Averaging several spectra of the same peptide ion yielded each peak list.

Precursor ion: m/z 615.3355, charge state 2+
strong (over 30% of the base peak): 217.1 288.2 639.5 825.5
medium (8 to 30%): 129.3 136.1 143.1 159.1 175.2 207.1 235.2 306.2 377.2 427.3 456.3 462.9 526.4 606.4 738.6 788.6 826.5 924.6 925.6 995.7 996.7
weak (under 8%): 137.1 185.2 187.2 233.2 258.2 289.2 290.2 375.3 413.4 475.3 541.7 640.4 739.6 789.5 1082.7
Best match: FSAVSVLVHDR [confident]
Share of listed intensity explained: 82%
Ion assignments: 825.5 is y7; 288.2 is b3-H2O; 639.5 is y5; 217.1 is b2-H2O; 526.4 is y4; 924.6 is y8; 826.5 is y7 isotope; 738.6 is y6; 175.2 is y1; 995.7 is y9; 306.2 is b3; 427.3 is y3; 235.2 is b2; 207.1 is a2; 606.4 is p-H2O++; 377.2 is a4; 925.6 is y8 isotope; 996.7 is y9 isotope; 462.9 is y8++; 1082.7 is y10; 739.6 is y6 isotope; 640.4 is y5 isotope; 290.2 is y2; 413.4 is y7++; 475.3 is b5-NH3

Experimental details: Sampled organism(s): Zea mays. The experiment used HCD for fragmentation. Fragment m/z values are accurate only to about 0.5.